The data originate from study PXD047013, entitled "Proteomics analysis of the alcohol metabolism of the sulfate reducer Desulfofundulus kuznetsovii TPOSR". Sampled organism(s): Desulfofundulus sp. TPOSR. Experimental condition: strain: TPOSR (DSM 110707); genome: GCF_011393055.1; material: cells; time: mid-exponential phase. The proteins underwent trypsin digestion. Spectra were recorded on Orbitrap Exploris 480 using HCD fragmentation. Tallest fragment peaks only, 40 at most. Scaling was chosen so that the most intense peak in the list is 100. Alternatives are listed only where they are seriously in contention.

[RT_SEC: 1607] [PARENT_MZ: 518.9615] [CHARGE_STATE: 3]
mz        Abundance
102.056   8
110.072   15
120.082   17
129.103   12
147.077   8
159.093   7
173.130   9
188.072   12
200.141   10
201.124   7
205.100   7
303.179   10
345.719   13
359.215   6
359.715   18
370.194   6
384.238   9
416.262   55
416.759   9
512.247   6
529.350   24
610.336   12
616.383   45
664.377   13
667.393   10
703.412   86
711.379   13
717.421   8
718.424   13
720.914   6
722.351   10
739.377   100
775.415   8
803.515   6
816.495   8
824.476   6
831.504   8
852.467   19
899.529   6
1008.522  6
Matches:
* NLRPEEISSIIRQ: 0.99
Modifications: none; Chemical formula: C66H115N21O22; Calculated mass: 1553.8526 Da; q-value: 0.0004; From protein: ATP synthase subunit alpha (atpA, A0A6N7IV09); Residues: 2-14; Observed mass: 1553.863 Da; Stretches of unproven order: P4-E5
Peak annotations: {"b6": 739.377, "y6": 703.412, "y3": 416.262, "y5": 616.383, "y4": 529.350, "b7": 852.467, "a6": 711.379, "y11^2": 664.377, "b5": 610.336, "b6-NH3": 722.351, "y2": 303.179, "a2": 200.141, "b3": 384.238, "int. IS-CO": 173.130, "immonium E": 102.056, "y1": 147.077, "y7": 816.495, "int. IS": 201.124, "b9-H2O": 1008.522, "b6^2": 370.194, "int. RPEE": 512.247, "y12^2": 720.914}